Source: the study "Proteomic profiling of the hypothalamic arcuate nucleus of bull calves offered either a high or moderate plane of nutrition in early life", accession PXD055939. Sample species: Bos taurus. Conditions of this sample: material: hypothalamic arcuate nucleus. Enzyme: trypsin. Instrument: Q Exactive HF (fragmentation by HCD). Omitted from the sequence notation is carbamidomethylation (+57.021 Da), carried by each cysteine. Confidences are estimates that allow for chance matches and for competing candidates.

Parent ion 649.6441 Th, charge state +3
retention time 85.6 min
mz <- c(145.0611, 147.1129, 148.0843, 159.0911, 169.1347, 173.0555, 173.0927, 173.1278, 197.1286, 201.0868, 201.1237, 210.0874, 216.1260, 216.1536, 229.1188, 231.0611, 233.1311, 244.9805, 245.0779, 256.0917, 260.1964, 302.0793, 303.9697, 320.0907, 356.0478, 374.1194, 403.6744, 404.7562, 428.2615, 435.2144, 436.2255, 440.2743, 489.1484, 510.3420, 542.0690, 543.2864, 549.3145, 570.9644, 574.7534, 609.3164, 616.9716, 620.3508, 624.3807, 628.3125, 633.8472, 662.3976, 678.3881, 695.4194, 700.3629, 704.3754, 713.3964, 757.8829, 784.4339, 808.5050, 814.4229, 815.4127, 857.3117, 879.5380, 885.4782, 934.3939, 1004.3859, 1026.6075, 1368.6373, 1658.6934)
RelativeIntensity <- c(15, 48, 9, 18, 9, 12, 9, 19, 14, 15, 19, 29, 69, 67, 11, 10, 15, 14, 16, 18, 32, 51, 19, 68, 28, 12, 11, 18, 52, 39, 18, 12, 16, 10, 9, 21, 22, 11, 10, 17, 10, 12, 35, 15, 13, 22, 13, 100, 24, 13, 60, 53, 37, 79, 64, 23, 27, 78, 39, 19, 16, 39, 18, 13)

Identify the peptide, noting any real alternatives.
DGM(ox)LDDEEFALANHLIK (prob. 0.99)

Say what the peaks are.
a_2	145.0611
y_1	147.1129
b_2	173.0555
internal-LD-CO	201.1237
internal-LD	229.1188
internal-DD	231.0611
internal-DE	245.0779
b_3-CH4SO	256.0917
y_2	260.1964
b_3-H2O	302.0793
b_3	320.0907
internal-DEE	374.1194
y_7²⁺	404.7562
y_8²⁺	440.2743
internal-DDEE	489.1484
y_4	510.3420
y_5	624.3807
p-CH4SO³⁺	628.3125
y_11-H2O²⁺	633.8472
y_6-NH3	678.3881
y_6	695.4194
y_12²⁺	700.3629
y_13²⁺	757.8829
y_7	808.5050
y_14²⁺	814.4229
b_8-CH4SO	857.3117
y_8	879.5380
b_9-CH4SO	1004.3859
y_9	1026.6075